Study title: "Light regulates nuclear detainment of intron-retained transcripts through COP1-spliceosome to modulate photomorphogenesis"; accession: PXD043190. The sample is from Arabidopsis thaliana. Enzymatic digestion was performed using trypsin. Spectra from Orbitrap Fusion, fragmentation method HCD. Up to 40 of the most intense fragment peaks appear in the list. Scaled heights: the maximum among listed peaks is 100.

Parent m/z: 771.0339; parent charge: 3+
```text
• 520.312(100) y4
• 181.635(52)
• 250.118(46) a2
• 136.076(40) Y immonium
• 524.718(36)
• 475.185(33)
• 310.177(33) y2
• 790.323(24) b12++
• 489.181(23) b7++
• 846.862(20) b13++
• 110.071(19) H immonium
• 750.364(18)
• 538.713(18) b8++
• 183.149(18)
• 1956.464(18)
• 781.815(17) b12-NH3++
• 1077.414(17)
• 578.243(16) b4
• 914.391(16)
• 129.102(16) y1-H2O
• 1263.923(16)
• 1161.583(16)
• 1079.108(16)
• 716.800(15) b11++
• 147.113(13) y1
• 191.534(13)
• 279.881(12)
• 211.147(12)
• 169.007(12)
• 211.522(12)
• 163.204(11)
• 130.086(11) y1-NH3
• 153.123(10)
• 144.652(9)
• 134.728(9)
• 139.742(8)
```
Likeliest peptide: NYYHDM[+15.9949]HVIQDM[+15.9949]LVPLYK - 0.99
Mods: oxidation on M6 and oxidation on M12; Formula: C105H155N25O30S2; Monoisotopic mass: 2310.0813 Da; Intensity explained: 53%; Backbone bonds with an ion: 9 of 17; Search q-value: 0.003; Organism: Arabidopsis thaliana; Neutral mass: 2310.080 Da; Stretches of unproven order: N1-H4, D5-H7, I9-D11, P15-L16